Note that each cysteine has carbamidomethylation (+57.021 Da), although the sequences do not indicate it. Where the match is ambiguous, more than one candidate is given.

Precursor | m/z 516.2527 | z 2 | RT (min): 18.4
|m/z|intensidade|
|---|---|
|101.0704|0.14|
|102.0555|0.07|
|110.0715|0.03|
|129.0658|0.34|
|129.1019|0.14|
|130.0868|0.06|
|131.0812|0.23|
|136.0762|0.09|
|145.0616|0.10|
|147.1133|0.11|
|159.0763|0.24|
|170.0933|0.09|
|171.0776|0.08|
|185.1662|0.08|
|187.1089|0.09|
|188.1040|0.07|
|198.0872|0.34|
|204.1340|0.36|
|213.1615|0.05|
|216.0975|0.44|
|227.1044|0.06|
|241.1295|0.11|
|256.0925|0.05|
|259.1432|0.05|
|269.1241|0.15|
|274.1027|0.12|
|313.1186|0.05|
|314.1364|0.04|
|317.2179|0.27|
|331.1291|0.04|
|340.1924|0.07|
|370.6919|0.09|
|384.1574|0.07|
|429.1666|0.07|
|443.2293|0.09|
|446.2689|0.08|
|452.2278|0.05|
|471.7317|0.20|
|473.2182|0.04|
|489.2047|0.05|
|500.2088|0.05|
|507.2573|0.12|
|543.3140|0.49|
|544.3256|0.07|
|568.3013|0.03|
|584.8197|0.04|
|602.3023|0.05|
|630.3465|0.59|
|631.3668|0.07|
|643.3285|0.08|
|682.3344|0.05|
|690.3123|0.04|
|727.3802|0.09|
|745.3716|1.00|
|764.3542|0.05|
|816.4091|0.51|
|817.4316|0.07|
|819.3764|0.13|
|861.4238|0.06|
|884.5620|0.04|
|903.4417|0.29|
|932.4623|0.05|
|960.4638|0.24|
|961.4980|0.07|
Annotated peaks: 147.1133 [y1+], 204.1340 [y2+], 317.2179 [y3+], 543.3140 [y5+], 630.3465 [y6+], 745.3716 [y7+], 816.4091 [y8+], 903.4417 [y9+], 452.2278 [y9++], 960.4638 [y10+], 129.0658 [b2+], 216.0975 [b3+], 129.1019 [y1-H2O+], 130.0868 [y1-NH3+], 187.1089 [y2-NH3+], 471.7317 [y10-H2O++], 198.0872 [b3-H2O+], 269.1241 [b4-H2O+], 101.0704 [a2+], 188.1040 [a3+], 131.0812 [internal-SA-CO], 145.0616 [internal-GS], 159.0763 [internal-SA], 227.1044 [internal-PE], 256.0925 [internal-SAD-H2O], 274.1027 [internal-SAD], 314.1364 [internal-SPE], 102.0555 [immonium E]
Candidate: AGSADSPELGK
Confidence in the match: almost certain, 99%
Modified residues: none; Formula: C42H70N12O18; Calculated mass: 1030.4931 Da; Precursor error: -2.2 ppm; Matched intensity: 74%; Bond coverage: 9 of 10; Protein: Synemin (SYNM, O15061)

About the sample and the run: The sample under study is from Homo sapiens. Fragmented using HCD.